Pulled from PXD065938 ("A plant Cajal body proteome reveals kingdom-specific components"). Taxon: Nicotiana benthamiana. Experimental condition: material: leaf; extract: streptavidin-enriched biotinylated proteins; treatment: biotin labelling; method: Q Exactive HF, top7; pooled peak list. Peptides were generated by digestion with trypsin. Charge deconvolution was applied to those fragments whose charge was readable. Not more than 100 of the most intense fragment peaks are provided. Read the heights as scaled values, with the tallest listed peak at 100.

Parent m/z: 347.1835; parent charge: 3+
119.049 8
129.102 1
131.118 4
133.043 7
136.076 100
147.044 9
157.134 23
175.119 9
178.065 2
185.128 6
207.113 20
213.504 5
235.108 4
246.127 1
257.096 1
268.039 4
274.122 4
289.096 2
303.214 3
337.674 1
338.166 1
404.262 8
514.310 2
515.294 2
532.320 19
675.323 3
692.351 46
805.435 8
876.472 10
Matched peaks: 175.119 = y1, 303.214 = y2, 404.262 = y3, 532.320 = y4, 692.351 = y5, 805.435 = y6, 876.472 = y7, 235.108 = b2, 514.310 = y4-18, 515.294 = y4-17, 675.323 = y5-17, 337.674 = y5-18^2, 338.166 = y5-17^2, 207.113 = a2, 157.134 = AL-28 internal, 185.128 = AL internal, 246.127 = LC[Carbamidomethyl]-28 internal, 274.122 = LC[Carbamidomethyl] internal, 289.096 = C[Carbamidomethyl]Q internal, 133.043 = imm C(cam), 136.076 = imm Y
Top candidate: YALC[Carbamidomethyl]QTKR (prob. 99%)
Mods: carbamidomethylation on C4
Molecular formula: C44H74N14O13S
Calculated mass: 1038.5280 Da
Precursor error: +0.6 ppm
Matched intensity: 89%
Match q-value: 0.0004
Observed mass: 1038.529 Da